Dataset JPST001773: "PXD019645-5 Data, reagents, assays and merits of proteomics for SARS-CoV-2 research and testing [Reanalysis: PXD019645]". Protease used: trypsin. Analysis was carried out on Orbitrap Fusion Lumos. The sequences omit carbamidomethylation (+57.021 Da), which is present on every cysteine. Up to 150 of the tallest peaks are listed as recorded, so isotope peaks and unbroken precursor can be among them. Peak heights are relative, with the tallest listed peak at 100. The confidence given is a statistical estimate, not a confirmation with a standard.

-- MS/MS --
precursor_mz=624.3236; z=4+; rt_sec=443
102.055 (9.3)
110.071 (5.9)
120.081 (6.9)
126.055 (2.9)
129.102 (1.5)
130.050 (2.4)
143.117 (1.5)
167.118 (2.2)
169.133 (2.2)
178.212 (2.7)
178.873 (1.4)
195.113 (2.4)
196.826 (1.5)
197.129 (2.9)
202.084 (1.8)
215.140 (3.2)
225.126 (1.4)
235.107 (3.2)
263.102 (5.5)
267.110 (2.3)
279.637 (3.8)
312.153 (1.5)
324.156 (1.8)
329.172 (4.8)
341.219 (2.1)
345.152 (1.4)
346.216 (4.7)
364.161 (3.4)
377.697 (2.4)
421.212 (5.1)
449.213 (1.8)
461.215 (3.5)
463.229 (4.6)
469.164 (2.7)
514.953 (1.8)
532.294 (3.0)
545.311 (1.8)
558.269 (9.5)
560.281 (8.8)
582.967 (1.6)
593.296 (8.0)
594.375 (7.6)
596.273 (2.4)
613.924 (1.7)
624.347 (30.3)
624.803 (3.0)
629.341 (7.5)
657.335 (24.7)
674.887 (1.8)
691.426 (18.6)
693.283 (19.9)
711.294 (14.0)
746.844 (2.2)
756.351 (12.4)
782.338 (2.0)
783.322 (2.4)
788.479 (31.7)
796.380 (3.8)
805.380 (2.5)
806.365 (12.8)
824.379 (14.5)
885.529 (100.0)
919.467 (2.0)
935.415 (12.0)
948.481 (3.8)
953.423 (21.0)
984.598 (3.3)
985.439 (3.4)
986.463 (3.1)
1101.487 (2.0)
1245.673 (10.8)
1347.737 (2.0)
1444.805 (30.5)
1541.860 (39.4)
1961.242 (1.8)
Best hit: ELSHEDLEPPPEHVPPPPRPPK
Reliability: 99%
Mods: none
Precursor error: +0.0 ppm
Bond coverage: 11 of 21
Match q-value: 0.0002
Precursor neutral mass: 2493.265 Da
Assigned peaks: {"885.529": "y_8", "1541.860": "y_14", "788.479": "y_7", "1444.805": "y_13", "657.335": "internal PPPEHV", "953.423": "b_8", "693.283": "b_6-H2O", "691.426": "y_6", "824.379": "b_7", "711.294": "b_6", "806.365": "b_7-H2O", "935.415": "b_8-H2O", "558.269": "internal PPPEH", "102.055": "a_1", "560.281": "internal PPEHV", "594.375": "y_5", "110.071": "immonium H", "421.212": "internal EPPP", "346.216": "y_6²⁺", "463.229": "internal PEHV", "796.380": "b_14-H2O²⁺", "461.215": "internal PPEH", "364.161": "internal PEH", "984.598": "y_9", "215.140": "a_2", "197.129": "internal VP", "805.380": "b_14²⁺", "596.273": "b_5", "195.113": "internal PP", "267.110": "internal HE", "169.133": "internal VP-CO", "746.844": "b_13-H2O²⁺", "167.118": "internal PP-CO", "341.219": "y_3", "449.213": "b_4-H2O", "324.156": "internal EPP", "312.153": "b_3-H2O", "129.102": "y_1-H2O", "225.126": "b_2-H2O"}